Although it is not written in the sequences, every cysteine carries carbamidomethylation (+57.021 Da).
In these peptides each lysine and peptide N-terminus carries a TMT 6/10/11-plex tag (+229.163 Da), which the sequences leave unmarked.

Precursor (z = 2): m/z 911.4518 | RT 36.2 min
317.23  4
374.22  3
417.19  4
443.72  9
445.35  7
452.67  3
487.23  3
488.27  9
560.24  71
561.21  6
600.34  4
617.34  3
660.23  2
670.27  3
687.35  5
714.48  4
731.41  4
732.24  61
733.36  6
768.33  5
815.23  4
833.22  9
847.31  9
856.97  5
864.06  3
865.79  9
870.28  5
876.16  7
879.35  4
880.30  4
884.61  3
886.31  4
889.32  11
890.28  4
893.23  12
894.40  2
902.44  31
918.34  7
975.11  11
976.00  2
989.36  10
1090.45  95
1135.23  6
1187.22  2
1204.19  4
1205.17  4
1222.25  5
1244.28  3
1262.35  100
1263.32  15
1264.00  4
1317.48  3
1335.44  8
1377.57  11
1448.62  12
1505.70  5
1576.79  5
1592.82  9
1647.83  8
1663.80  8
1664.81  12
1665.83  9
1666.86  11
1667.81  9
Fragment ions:
374.22: y3
487.23: y4
600.34: y5
687.35: y6
847.31: y7
918.34: y8
989.36: y9
1090.45: y10
1262.35: y12
1377.57: y13
1505.70: y14
317.23: b1
560.24: b3
732.24: b5
833.22: b6
1135.23: b9
1335.44: b11
1448.62: b12
670.27: y6-NH3
815.23: b6-H2O
886.31: b7-H2O
1317.48: b11-H2O
417.19: a2
902.44: parent-H2O++
561.21: b3 isotope
733.36: b5 isotope
1263.32: y12 isotope
Peptide call: SQDGDTAACSLIQAR (confident)
Modifications: only the fixed ones; Calculated monoisotopic mass: 1820.8890 Da; Backbone bonds with an ion: 11 of 14; From protein: Integrator complex subunit 1 (INTS1, Q8N201); Protein positions: 1747-1761; Protein's organism: Homo sapiens; Stretches of unproven order: G4-D5, Q13-R15

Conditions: Sample source (organism): Homo sapiens. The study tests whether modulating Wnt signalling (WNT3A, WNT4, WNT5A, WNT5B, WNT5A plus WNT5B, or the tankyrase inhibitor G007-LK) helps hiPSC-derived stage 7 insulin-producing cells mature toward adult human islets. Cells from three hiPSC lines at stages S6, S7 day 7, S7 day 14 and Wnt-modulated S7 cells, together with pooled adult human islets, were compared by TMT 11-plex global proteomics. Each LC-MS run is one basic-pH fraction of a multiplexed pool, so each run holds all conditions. Sample details: run type: fraction series; material: hiPSC-derived pancreatic endocrine cells and adult pancreatic islets (mixed in TMT pool); extract: basic pH reversed-phase peptide fraction. Protein cleavage by trypsin. The peptide ions were fragmented by CID; the mass spectrometer was Orbitrap Fusion. Fragment tolerance: 0.5 m/z.